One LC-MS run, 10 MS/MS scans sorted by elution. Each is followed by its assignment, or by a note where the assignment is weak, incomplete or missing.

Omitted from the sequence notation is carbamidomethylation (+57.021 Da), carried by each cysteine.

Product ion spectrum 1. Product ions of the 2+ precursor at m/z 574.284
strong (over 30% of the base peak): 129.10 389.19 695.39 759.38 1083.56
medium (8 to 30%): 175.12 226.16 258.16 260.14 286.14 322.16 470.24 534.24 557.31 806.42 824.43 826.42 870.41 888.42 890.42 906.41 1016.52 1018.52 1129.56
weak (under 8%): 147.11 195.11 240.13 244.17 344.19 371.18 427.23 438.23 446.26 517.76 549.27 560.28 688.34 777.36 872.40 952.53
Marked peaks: y6 (759.38), y6-CH4SO (695.39), b3 (389.19), y2-CH4SO (258.16), y7-CH4SO (824.43), y7-H2O (870.41), y2 (322.16), b2 (260.14), y4 (534.24), b7 (826.42), y7 (888.42), y1 (175.12), y8 (1016.52), y4-CH4SO (470.24), y8-CH4SO (952.53), b3-H2O (371.18), internal PKPD (438.23)
Match: MKEPKPDM(ox)R, probability 99%
Explained intensity: 60%

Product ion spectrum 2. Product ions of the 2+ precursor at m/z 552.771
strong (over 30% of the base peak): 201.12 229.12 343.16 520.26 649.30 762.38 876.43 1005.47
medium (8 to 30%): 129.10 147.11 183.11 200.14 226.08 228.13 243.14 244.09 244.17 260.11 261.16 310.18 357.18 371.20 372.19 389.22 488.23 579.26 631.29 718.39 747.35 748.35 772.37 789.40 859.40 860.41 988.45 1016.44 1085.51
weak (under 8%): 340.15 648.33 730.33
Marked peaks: y7 (876.43), a2 (201.12), y4 (520.26), y5 (649.30), b2 (229.12), y6 (762.38), y8 (1005.47), b3 (343.16), y2 (261.16), y3-NH3 (372.19), y1-H2O (129.10), internal ENL (357.18), y7-NH3 (859.40), internal NL (228.13), y1 (147.11), y3 (389.22), y8-NH3 (988.45), internal NL-CO (200.14), y5-H2O (631.29), y3-H2O (371.20), internal EN (244.09), internal LE (243.14), internal MQ (260.11), internal EN-H2O (226.08)
Match: VENLEMQNK, probability 99%
Explained intensity: 82%

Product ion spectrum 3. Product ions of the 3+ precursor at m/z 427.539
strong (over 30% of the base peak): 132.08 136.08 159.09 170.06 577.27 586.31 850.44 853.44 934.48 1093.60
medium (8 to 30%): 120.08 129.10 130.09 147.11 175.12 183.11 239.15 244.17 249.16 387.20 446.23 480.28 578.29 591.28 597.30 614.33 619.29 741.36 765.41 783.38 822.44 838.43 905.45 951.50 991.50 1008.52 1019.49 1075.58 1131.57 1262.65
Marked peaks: imm(Y) (136.08), imm(F) (120.08), y1 (175.12), y3 (387.20), b5 (619.29), a5 (591.28)
Match: RDPSYFQPDR, probability 90%
Explained intensity: 12%

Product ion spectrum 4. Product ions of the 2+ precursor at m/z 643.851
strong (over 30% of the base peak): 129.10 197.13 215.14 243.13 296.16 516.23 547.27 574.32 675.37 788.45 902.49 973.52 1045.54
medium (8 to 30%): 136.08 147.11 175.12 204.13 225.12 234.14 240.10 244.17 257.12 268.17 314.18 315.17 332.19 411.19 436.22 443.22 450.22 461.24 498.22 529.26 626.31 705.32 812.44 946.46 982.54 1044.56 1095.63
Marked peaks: a2 (215.14), y6 (675.37), b2 (243.13), y8 (902.49), y1-H2O (129.10), y9 (973.52), b3-H2O (296.16), y7 (788.45), y5 (574.32), y10 (1044.56), y3 (332.19), y4 (461.24), y1 (147.11), y4-H2O (443.22), y2 (204.13), internal AAN (257.12), y3-NH3 (315.17), b2-H2O (225.12)
Match: ELAANITLEQGK, probability 99%
Explained intensity: 56%

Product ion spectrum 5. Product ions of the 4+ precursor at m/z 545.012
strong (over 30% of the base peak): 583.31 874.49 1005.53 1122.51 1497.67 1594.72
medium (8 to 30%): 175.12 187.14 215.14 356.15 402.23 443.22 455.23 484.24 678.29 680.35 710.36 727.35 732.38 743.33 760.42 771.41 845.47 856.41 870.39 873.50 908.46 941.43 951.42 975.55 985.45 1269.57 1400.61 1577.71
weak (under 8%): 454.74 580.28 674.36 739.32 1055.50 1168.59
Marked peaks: y13 (1594.72), y9 (1122.51), y12 (1497.67), b5 (583.31), y3 (443.22), y8 (985.45), y7 (856.41), y10 (1269.57), y6 (743.33), y13-NH3 (1577.71), b8 (908.46), b4 (484.24), internal PEE (356.15), y1 (175.12), y11 (1400.61), internal PPMFHE (739.32)
Match: KPEEVPPMFHEINADHMR, probability 99%
Explained intensity: 56%

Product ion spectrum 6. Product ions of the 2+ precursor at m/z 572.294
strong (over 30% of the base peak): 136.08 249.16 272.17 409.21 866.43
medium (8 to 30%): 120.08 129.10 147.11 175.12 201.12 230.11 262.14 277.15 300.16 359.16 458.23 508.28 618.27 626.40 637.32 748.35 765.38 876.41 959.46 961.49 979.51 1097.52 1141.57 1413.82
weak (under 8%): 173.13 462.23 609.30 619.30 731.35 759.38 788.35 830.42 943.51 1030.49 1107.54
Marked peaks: y2 (272.17), b3 (300.16), y8 (959.46), y5 (618.27), y1 (175.12), y6 (731.35), y9 (1030.49)
Match: IADLICADPR, probability 90%
Explained intensity: 13%
Probable second peptide in the scan: YLTQEVFDK/2 at m/z 571.79, with y1 (147.11), y2 (262.14), b2 (277.15), y3 (409.21), y4 (508.28), y5 (637.32), y6 (765.38), y7 (866.43), y8 (979.51)

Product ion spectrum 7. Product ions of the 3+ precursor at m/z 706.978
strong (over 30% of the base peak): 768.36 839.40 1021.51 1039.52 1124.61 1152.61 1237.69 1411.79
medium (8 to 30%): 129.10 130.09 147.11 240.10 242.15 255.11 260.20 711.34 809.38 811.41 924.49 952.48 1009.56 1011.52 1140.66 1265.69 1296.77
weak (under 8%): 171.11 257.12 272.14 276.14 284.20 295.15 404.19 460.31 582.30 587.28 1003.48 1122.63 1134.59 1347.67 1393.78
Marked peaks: b2-NH3 (240.10), y2-H2O (272.14), b2 (257.12)
Match: QQLQIQCLENDDCPSDR, probability 45% or YGENSFECADIYFRYGK, probability 15%
Probable second peptide in the scan: DRPVNEGALSILK/2 at m/z 706.40, with y1 (147.11), y2 (260.20), y4 (460.31), b5 (582.30), b6 (711.34), b7 (768.36), b8 (839.40), b9 (952.48), b10 (1039.52), y11 (1140.66), b11 (1152.61), b12 (1265.69), y12 (1296.77)

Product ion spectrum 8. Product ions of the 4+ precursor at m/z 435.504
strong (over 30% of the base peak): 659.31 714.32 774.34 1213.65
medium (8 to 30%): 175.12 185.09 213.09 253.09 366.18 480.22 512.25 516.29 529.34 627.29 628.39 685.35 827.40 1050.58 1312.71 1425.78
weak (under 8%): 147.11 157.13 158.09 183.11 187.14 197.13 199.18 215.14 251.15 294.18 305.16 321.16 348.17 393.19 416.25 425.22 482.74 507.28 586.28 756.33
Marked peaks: y10 (1213.65), y1 (175.12), y5 (628.39), y11 (1312.71), y9 (1050.58), internal HLD (366.18), y1-NH3 (158.09), b2-H2O (183.11)
Match: VTLLVYGHLDVRPTR, probability 90%
Explained intensity: 22%
Probable second peptide in the scan: LLDHLSFSSMR/3 at m/z 435.89, with y3 (393.19), y4 (480.22), y5 (627.29), y6 (714.32), y7 (827.40)

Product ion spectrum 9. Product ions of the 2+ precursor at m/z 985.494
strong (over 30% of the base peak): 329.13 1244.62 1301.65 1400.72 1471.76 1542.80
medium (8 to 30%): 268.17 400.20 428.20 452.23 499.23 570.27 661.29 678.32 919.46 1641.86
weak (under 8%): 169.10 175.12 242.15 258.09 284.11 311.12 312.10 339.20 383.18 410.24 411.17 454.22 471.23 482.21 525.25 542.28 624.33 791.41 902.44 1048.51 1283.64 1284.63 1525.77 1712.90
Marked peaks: y11 (1301.65), y14 (1542.80), b3 (329.13), y12 (1400.72), y13 (1471.76), y10 (1244.62), y5 (678.32), y15 (1641.86), b4 (428.20), y7 (919.46), b6 (570.27), b5 (499.23), y5-NH3 (661.29), internal PAV (268.17), y3 (452.23), a4 (400.20), y16 (1712.90), y6 (791.41), y8 (1048.51), b2 (258.09), y11-NH3 (1284.63), internal QLP (339.20), internal PAVAA (410.24), internal PA (169.10), a6 (542.28), y14-NH3 (1525.77), y7-NH3 (902.44), b3-H2O (311.12), y1 (175.12), internal QL (242.15), y11-H2O (1283.64)
Match: CPAVAAVGPVEQLPEYNR, probability 99%
Explained intensity: 94%

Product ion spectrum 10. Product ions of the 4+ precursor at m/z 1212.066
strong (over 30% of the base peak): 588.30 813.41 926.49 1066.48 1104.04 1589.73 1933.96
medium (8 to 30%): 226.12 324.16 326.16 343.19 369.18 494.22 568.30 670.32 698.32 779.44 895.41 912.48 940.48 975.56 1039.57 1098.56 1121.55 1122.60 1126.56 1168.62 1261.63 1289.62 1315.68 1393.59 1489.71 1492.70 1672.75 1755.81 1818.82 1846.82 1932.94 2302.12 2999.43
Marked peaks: b12 (1589.73), y7 (813.41), y5 (588.30), y16 (1933.96), y8 (926.49), a14 (1818.82), y11 (1315.68), y26 (2999.43), b8 (1126.56), b7 (940.48), y20 (2302.12), internal PQ (226.12), b14 (1846.82), internal PPESTW (698.32), b2-NH3 (326.16), b2 (343.19), b9 (1289.62), a8 (1098.56), b4 (568.30), a9 (1261.63), a7 (912.48), y10 (1168.62), internal PPE (324.16), internal PVGD (369.18), y9 (1039.57)
Match: WRPQPQFWYQGDPCPPESTWPVGDPDDYKFEILPQPQSEK, probability 90%
Explained intensity: 71%

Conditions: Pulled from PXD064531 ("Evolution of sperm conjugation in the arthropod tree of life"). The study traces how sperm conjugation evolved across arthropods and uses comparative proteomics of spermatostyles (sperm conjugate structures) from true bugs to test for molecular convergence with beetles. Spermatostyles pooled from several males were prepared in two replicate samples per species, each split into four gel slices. Experimental condition: organism: Cuerna striata; material: spermatostyles (pooled from several males); extract: SDS-PAGE gel slice, in-gel tryptic digest; fraction: gel slice 3. The proteins had been digested by trypsin. Note that the instrument was Orbitrap Fusion Lumos.